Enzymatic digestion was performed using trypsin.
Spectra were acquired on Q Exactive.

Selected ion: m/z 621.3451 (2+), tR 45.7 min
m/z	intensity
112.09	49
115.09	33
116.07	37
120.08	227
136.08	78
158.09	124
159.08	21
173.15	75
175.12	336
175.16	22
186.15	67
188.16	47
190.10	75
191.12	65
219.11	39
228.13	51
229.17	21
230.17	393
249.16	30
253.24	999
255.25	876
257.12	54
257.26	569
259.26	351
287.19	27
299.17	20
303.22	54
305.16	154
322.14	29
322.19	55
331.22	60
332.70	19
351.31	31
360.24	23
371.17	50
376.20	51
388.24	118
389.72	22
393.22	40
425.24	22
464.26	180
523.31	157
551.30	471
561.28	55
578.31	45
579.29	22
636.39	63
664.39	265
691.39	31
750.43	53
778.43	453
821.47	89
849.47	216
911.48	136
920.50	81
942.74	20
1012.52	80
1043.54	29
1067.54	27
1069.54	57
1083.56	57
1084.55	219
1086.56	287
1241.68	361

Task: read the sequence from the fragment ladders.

For precursor m/z 621.3451 and charge 2+: neutral mass 1240.676 Da.

Here is the y series, read from the C-terminus and starting from water plus a proton (19.018):
y1 175.12: +156.10 = R
y2 322.19: +147.07 = F
y3 393.22: +71.03 = A
y4 464.26: +71.04 = A
y5 578.31: +114.05 = N
y6 691.39: +113.08 = L/I
y8 911.48: +220.09 = possibly G + Y (order not shown)
MH+ minus the last y ion: 330.20 = T with the terminal +229.16

b ladder from the N-terminus, baseline proton = 1.007:
b1 331.22: +330.21 = T with the terminal +229.16
b2 388.24: +57.02 = G
b3 551.30: +163.06 = Y
b4 664.39: +113.09 = L/I
b5 778.43: +114.04 = N
b6 849.47: +71.04 = A
b7 920.50: +71.03 = A
From the last b ion up to MH+ less water: 303.17 = possibly F + R (order not shown)

We match the spectrum to (tmt)-TGYINAAFR, calculated mass 1240.677 Da. The mass differences alone cannot distinguish L from I.

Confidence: 99%
Interpreted peaks:
immonium R-NH3 112.09
immonium F 120.08
immonium Y 136.08
y1-NH3 158.09
y1 175.12
intact tag 230.17
int(NAA) 257.12
int(INA) 299.17
a1 303.22
y2-NH3 305.16
y2 322.19
b1 331.22
a2 360.24
y3-NH3 376.20
b2 388.24
y3 393.22
y4 464.26
a3 523.31
b3 551.30
y5-NH3 561.28
y5 578.31
a4 636.39
b4 664.39
y6 691.39
a5 750.43
b5 778.43
a6 821.47
b6 849.47
y8 911.48
b7 920.50
precursor 1241.68